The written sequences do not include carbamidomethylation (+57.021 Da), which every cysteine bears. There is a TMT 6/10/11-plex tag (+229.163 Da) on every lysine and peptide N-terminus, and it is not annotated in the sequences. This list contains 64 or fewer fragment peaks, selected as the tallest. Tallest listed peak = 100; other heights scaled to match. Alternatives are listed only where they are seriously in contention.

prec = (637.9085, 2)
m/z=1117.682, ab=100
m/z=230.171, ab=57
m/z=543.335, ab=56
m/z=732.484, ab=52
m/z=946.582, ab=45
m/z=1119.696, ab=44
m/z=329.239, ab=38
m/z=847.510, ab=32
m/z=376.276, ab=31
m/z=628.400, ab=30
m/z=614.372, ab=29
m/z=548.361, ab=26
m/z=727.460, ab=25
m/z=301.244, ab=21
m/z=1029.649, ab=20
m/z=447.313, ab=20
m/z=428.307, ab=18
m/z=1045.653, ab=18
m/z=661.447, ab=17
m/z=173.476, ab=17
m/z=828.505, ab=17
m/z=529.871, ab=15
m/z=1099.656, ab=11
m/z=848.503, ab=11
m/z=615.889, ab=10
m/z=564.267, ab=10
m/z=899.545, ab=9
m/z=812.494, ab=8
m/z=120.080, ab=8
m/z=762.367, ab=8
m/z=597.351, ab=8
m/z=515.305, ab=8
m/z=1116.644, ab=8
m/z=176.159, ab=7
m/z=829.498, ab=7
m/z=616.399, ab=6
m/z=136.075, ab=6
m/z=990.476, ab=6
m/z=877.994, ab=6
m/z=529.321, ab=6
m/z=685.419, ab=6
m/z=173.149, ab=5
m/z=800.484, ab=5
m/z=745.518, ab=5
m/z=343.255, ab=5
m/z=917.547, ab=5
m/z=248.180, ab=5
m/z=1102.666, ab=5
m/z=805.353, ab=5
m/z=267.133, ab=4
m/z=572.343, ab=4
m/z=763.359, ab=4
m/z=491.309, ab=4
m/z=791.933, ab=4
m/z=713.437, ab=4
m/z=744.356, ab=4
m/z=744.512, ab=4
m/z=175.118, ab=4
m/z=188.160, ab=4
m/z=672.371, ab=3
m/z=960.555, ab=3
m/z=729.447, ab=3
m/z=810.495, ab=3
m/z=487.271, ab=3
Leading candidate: VVDALTAK
Est. probability: 0.99
Mods: only the fixed ones; Elemental formula: C52[13C]8H105N11[15N]2O16; Calculated monoisotopic mass: 1273.8011 Da; Bonds covered: 7 of 7; Taxon: Chlamydomonas reinhardtii; Order not shown by the fragments: none
Annotation: [(230.171, "intact tag"), (301.244, "a1+"), (329.239, "b1+"), (376.276, "y1+"), (428.307, "b2+"), (447.313, "y2+"), (543.335, "b3+"), (548.361, "y3+"), (614.372, "b4+"), (661.447, "y4+"), (727.460, "b5+"), (732.484, "y5+"), (810.495, "b6-H2O+"), (828.505, "b6+"), (829.498, "y6-H2O+"), (847.510, "y6+"), (899.545, "b7+"), (946.582, "y7+")]

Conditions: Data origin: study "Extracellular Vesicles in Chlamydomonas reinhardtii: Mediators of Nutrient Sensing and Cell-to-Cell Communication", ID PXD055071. Taxonomy: Chlamydomonas reinhardtii. The sample: material: extracellular vesicles from culture medium. Cleavage enzyme: trypsin. The spectra come from Orbitrap Fusion, and fragmentation was by HCD.